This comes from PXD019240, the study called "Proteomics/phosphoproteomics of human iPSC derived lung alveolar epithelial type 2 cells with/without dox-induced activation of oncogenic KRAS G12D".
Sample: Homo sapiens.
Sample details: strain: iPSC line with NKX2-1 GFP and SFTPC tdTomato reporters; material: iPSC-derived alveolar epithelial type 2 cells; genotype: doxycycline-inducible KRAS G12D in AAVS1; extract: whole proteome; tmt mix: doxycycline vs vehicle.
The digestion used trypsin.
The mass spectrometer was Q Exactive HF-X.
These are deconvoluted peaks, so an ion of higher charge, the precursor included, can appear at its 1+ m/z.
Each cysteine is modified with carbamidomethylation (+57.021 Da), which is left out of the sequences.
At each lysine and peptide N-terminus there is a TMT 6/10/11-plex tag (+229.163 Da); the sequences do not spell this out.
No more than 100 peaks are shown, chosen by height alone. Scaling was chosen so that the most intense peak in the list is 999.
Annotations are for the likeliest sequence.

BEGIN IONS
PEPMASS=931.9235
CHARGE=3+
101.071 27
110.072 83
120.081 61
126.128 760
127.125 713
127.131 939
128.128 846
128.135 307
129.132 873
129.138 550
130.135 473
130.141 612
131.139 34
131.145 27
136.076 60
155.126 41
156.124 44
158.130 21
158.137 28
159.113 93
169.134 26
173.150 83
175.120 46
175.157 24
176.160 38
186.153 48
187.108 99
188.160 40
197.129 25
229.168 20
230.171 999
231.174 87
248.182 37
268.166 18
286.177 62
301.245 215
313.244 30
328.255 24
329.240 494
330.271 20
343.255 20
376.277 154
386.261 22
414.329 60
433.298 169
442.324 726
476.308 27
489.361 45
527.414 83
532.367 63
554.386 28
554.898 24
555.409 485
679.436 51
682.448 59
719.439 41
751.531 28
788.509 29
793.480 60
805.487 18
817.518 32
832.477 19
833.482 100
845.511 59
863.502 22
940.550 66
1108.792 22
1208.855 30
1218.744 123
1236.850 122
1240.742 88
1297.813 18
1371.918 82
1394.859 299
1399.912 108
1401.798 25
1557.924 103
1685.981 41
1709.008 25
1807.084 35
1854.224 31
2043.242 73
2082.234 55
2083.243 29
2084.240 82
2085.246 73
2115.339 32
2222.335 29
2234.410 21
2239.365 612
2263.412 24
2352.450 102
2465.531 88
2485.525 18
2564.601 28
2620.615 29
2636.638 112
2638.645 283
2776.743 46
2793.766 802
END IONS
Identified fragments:
376.277 → y1+
433.298 → y2+
532.367 → y3+
679.436 → y4+
793.480 → y5+
940.550 → y6+
1297.813 → y7+
1394.859 → y8+
1557.924 → y9+
1685.981 → y10+
2043.242 → y11+
2239.365 → y13+
2352.450 → y14+
2465.531 → y15+
329.240 → b1+
442.324 → b2+
555.409 → b3+
751.531 → b5+
1108.792 → b6+
554.898 → b6++
1236.850 → b7+
1399.912 → b8+
1854.224 → b10+
2115.339 → b12+
2222.335 → y13-NH3+
301.245 → a1+
414.329 → a2+
527.414 → a3+
1208.855 → a7+
1371.918 → a8+
2793.766 → prec+
169.134 → internal PV-CO
197.129 → internal PV
554.386 → internal PVK
682.448 → internal PVKQ
845.511 → internal PVKQY
863.502 → internal PKFNF
101.071 → imm(Q)
120.081 → imm(F)
136.076 → imm(Y)
230.171 → tag ion
126.128 → reporter
127.125 → reporter
127.131 → reporter
128.128 → reporter
128.135 → reporter
129.132 → reporter
129.138 → reporter
130.135 → reporter
130.141 → reporter
131.139 → reporter
131.145 → reporter
231.174 → tag ion 13C
Interpretation: VLIPVKQYPKFNFVGK
Assignment confidence: confident, 99%
Modifications: only the fixed ones
Chemical formula: C125[13C]16H225N25[15N]4O28
Calculated mass: 2792.7492 Da
Precursor error: -0.2 ppm
Share of listed intensity explained: 85%
Backbone bonds with an ion: 14 of 15
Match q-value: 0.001